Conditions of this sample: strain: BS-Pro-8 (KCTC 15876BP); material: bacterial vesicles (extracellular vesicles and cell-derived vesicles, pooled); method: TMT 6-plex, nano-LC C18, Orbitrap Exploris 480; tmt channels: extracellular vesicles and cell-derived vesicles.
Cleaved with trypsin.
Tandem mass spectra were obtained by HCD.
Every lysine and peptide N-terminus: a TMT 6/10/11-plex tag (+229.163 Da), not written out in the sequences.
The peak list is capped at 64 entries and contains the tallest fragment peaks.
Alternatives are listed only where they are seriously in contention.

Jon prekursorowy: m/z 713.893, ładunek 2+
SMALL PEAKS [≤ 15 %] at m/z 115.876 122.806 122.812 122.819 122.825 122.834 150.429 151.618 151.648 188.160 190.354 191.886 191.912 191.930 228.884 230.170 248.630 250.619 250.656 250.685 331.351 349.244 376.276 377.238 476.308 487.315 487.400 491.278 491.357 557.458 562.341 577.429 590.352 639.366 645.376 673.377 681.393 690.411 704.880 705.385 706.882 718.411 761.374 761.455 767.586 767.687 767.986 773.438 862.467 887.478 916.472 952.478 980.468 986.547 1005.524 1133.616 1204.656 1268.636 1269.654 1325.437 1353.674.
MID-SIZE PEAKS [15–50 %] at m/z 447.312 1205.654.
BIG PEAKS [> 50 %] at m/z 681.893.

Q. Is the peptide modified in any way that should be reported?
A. Yes. Modification list: oxidation on M5.

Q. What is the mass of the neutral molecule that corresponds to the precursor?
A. Mass (neutral) 1425.771 Da, computed as (m/z − 1.00728) × 2.

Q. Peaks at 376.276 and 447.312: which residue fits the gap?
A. The residue matching the gap of 71.036 is alanine (A), residue mass 71.037.

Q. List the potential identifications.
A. FVNQM(+15.99)DAK, 0.99

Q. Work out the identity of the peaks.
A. 376.276 y1 | 447.312 y2 | 562.341 y3 | 377.238 b1 | 476.308 b2 | 590.352 b3 | 718.411 b4 | 980.468 b6 | 645.376 y4-CH4SO | 773.438 y5-CH4SO | 887.478 y6-CH4SO | 986.547 y7-CH4SO | 916.472 b6-CH4SO | 349.244 a1 | 690.411 a4 | 952.478 a6 | 681.893 precursor-CH4SO^2 | 704.880 precursor-H2O^2 | 705.385 precursor-NH3^2 | 230.170 intact tag

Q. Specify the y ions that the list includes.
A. y1, y2 and y3.

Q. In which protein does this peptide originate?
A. serine-type D-Ala-D-Ala carboxypeptidase (CYJ91_05245, A0AAP8J1U1), residues 150 to 157 (shared; other genes: 2).

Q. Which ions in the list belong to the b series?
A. b1, b2, b3, b4 and b6.

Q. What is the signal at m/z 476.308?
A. The peak at m/z 476.308 comes from b2, that is, the first 2 residues (FV), charge 1+.